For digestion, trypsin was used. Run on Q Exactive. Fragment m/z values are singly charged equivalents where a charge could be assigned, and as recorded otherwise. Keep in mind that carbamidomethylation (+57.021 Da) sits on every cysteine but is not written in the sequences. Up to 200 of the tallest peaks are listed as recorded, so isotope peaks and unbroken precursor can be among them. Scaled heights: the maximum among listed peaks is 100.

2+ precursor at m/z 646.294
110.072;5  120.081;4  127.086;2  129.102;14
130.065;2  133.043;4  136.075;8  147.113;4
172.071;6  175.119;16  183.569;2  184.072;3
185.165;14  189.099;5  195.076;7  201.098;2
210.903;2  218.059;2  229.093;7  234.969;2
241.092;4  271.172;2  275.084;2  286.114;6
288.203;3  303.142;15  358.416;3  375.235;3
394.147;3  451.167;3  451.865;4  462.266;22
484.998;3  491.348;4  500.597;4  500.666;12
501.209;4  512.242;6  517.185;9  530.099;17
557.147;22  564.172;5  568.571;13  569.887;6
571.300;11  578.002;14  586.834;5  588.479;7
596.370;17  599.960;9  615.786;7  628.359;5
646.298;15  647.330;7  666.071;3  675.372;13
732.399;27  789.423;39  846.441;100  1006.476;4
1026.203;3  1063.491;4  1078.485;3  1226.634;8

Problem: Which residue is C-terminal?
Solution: The residue is arginine (R).

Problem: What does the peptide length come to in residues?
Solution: It contains 16 residues.

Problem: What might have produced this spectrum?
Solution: GGGGGCGGGGGVSSLR [confident, 99%]

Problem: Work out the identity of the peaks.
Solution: C(cam) immonium 133.043, b3 172.071, y1 175.119, a4 201.098, internal-GC 218.059, b4 229.093, b5 286.114, y2 288.203, y3 375.235, y4 462.266, y7 675.372, y8 732.399, y9 789.423, y10 846.441, y11 1006.476, y12 1063.491

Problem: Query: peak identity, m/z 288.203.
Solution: m/z 288.203 is y2: the last 2 residues (LR), charge 1+.

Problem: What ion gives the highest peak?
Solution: The annotation at m/z 846.441 is y10, which stands for the last 10 residues (GGGGGVSSLR), charge 1+.

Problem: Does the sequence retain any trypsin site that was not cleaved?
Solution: No, none.

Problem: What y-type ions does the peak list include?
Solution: y1, y2, y3, y4, y7, y8, y9, y10, y11 and y12.